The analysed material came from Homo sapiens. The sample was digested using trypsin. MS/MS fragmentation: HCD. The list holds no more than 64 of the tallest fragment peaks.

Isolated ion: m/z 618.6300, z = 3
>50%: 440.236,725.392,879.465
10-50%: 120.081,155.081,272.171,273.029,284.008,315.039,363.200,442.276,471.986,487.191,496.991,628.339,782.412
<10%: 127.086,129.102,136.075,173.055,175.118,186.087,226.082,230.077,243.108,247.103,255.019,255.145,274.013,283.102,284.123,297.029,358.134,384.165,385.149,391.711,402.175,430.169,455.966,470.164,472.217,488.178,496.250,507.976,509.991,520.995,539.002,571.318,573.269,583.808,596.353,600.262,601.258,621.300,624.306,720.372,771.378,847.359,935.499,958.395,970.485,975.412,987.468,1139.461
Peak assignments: 175.12 y1; 272.17 y2; 442.28 y4; 571.32 y5; 628.34 y6; 725.39 y7; 363.20 y7(2+); 782.41 y8; 391.71 y8(2+); 879.47 y9; 440.24 y9(2+); 847.36 b9; 975.41 b10; 255.15 y2-NH3; 226.08 b2-H2O; 283.10 b3-H2O; 430.17 b4-H2O; 487.19 b5-H2O; 488.18 b5-NH3; 601.26 b6-NH3; 958.40 b10-NH3; 127.09 int. PG-CO; 155.08 int. PG; 173.06 int. DG; 186.09 int. GQ; 230.08 int. DGG; 243.11 int. GGQ; 284.12 int. PGE; 358.13 int. DGGQ; 120.08 immonium F
Possible sequences:
- ENGFGLDGGQPGPGEGLPR 99%
Calculated mass: 1852.8704 Da
Intensity explained: 66%
Bonds covered: 9 of 18
Protein match: Transcription factor RelB (RELB, Q01201)
Location: 63-81
Precursor neutral mass: 1852.868 Da